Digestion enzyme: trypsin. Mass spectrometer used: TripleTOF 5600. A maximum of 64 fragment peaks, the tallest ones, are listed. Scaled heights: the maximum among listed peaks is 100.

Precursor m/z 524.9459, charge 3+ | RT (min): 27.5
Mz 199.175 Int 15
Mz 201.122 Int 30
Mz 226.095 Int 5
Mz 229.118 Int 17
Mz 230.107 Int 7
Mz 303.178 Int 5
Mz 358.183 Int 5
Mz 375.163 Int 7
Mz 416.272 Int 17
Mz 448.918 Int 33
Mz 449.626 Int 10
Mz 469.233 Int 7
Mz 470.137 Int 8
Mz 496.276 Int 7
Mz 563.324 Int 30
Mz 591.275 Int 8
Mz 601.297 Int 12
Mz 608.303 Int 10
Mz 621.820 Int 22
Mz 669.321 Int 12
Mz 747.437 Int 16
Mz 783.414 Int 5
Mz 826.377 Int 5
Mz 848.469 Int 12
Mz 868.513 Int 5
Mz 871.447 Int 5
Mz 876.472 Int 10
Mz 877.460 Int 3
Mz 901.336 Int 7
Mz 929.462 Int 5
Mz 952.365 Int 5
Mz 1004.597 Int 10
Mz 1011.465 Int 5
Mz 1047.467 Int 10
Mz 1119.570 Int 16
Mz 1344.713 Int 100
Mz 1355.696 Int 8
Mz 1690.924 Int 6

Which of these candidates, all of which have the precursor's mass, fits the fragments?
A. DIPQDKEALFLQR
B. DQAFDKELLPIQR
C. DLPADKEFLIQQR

A, DIPQDKEALFLQR. Looking at matched b and y ions, we get 9 for A, 3 for B and 3 for C.

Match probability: 0.99
Peak labels:
- 201.122: a_2
- 229.118: b_2
- 303.178: y_2
- 416.272: y_3
- 469.233: internal-PQDK
- 563.324: y_4
- 669.321: internal-PQDKEA
- 747.437: y_6
- 826.377: b_7
- 876.472: y_7
- 1004.597: y_8
- 1119.570: y_9
- 1344.713: y_11